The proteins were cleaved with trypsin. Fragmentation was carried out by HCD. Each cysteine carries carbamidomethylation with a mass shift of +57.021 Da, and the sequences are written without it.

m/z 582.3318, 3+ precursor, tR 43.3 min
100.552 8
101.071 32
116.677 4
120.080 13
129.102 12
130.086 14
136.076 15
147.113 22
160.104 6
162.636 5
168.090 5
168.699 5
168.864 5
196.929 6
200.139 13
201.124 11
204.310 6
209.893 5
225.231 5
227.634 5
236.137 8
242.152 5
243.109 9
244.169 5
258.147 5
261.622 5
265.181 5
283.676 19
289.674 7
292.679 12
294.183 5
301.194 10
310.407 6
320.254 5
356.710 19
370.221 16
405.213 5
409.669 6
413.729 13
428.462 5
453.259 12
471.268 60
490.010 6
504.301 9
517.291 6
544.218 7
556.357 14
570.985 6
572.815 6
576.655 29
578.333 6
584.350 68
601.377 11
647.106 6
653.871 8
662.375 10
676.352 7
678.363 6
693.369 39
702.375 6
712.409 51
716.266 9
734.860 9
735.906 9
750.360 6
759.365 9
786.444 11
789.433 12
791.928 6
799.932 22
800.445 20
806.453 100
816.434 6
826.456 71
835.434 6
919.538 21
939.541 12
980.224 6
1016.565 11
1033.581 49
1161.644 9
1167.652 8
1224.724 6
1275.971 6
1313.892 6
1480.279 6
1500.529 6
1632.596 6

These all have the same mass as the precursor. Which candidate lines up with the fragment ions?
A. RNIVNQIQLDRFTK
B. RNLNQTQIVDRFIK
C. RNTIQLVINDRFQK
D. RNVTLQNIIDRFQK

Best fit: D
The matched b and y ions number 3 for A, 2 for B, 8 for C and 23 for D.

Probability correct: 0.99
Fragment ions:
147.113 → y1
578.333 → y4
289.674 → y4 2+
693.369 → y5
806.453 → y6
919.538 → y7
1033.581 → y8
517.291 → y8 2+
1161.644 → y9
370.221 → b3
471.268 → b4
236.137 → b4 2+
584.350 → b5
292.679 → b5 2+
712.409 → b6
356.710 → b6 2+
826.456 → b7
413.729 → b7 2+
939.541 → b8
1167.652 → b10
662.375 → b11 2+
735.906 → b12 2+
799.932 → b13 2+
129.102 → y1-H2O
130.086 → y1-NH3
258.147 → y2-NH3
405.213 → y3-NH3
676.352 → y5-NH3
789.433 → y6-NH3
1016.565 → y8-NH3
572.815 → y9-NH3 2+
786.444 → y13-NH3 2+
453.259 → b4-H2O
283.676 → b5-H2O 2+
653.871 → b11-NH3 2+
556.357 → a5
576.655 → p-NH3 3+
201.124 → VT internal
242.152 → LQ internal
243.109 → QN internal
101.071 → imm Q
120.080 → imm F